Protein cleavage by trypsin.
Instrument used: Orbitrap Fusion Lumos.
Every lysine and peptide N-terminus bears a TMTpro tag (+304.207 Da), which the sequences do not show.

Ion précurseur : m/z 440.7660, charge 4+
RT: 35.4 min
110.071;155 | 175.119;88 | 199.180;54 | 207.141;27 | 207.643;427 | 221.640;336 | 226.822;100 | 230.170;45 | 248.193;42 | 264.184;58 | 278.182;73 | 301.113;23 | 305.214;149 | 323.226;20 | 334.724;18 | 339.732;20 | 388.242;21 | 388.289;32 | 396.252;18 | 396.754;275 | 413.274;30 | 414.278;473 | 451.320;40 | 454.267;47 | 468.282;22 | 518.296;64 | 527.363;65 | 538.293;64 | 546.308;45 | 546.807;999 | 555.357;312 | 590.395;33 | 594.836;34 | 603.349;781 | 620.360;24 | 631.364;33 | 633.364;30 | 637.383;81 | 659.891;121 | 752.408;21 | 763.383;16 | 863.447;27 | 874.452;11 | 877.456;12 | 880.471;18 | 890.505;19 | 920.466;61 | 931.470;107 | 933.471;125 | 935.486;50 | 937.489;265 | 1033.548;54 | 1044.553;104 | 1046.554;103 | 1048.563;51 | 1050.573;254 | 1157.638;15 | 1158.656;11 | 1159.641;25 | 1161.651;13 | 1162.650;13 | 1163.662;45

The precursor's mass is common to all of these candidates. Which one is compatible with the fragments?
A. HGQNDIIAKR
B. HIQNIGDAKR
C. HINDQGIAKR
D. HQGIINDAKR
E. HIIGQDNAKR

Final answer: E, HIIGQDNAKR.

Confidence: 99%
Assignments: 110.071 is immonium H, 175.119 is y1, 221.640 is b1 2+, 226.822 is y3 3+, 278.182 is b2 2+, 301.113 is int GQD, 305.214 is intact tag, 334.724 is b3 2+, 339.732 is y3 2+, 388.242 is y4-NH3 2+, 396.754 is y4 2+, 414.278 is a1, 454.267 is y5 2+, 518.296 is y6 2+, 527.363 is a2, 538.293 is y7-NH3 2+, 546.807 is y7 2+, 555.357 is b2, 590.395 is y2-NH3, 594.836 is y8-NH3 2+, 603.349 is y8 2+, 659.891 is y9 2+, 890.505 is y5-NH3